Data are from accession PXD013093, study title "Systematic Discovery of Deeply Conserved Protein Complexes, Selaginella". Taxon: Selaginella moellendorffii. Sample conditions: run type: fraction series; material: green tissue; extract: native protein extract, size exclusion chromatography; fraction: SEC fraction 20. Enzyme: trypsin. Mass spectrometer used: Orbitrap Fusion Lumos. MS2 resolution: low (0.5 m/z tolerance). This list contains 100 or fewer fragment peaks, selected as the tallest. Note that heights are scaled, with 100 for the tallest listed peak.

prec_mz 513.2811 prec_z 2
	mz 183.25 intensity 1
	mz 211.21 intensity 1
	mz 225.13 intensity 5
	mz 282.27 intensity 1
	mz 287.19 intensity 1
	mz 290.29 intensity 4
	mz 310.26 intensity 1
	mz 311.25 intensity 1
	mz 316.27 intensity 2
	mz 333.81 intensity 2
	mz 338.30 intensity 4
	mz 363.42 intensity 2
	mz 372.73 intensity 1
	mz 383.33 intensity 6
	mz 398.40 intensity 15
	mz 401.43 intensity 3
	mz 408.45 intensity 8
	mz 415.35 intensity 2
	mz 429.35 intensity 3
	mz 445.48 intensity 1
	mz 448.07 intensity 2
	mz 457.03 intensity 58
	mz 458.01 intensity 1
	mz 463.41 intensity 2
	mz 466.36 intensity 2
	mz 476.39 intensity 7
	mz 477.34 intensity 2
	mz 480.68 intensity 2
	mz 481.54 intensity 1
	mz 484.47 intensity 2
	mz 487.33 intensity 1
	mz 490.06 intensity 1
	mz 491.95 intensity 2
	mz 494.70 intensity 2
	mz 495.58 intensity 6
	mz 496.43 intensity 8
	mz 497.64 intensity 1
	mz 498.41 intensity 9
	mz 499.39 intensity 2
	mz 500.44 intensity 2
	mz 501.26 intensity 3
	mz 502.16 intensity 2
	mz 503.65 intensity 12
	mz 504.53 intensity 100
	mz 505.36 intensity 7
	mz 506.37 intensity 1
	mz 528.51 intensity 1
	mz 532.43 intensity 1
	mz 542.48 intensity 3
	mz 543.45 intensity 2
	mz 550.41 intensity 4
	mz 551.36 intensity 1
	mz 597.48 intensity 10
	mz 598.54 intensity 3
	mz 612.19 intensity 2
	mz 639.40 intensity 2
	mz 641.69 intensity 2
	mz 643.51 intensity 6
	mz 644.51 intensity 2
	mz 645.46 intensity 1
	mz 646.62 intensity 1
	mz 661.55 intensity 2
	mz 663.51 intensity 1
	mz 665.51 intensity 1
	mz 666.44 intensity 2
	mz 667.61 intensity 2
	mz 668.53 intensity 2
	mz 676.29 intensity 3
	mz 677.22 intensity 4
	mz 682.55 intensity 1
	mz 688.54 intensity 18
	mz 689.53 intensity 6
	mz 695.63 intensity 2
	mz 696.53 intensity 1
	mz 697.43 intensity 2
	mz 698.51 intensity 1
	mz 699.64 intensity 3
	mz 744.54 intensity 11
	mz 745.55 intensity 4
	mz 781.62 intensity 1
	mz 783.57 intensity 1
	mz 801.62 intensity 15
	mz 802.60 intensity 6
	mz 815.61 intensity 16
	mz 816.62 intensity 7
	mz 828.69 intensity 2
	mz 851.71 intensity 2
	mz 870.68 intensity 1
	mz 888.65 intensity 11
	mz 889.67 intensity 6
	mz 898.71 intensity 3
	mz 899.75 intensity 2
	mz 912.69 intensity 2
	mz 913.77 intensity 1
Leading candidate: LPAFVDHAR [almost certain, 99%]
Monoisotopic mass: 1024.5454 Da; Precursor mass error: +2.2 ppm; Explained intensity: 52%; Backbone bonds with an ion: 7 of 8; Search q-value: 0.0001; Precursor neutral mass: 1024.548 Da
Annotation: 383.33 [y3], 401.43 [a4], 408.45 [y7(2+)], 429.35 [b4], 457.03 [y8(2+)], 498.41 [y4], 499.39 [y4 13C], 504.53 [precursor-H2O(2+)], 597.48 [y5], 598.54 [y5 13C], 643.51 [b6], 644.51 [b6 13C], 744.54 [y6], 745.55 [y6 13C], 815.61 [y7], 816.62 [y7 13C], 851.71 [b8], 912.69 [y8], 913.77 [y8 13C]